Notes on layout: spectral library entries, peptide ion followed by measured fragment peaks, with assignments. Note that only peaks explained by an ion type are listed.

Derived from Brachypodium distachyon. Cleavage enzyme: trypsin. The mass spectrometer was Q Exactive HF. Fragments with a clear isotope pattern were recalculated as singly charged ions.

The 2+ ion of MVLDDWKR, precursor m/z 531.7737
#1 175.119 Th / 328 (y1+)
#2 203.121 Th / 999 (a2+)
#3 231.117 Th / 310 (b2+)
#4 303.214 Th / 38 (y2+)
#5 466.255 Th / 34 (y7++)
#6 489.293 Th / 212 (y3+)
#7 604.320 Th / 216 (y4+)
#8 719.348 Th / 336 (y5+)
#9 832.431 Th / 955 (y6+)
#10 931.500 Th / 138 (y7+)
Conf.: 99%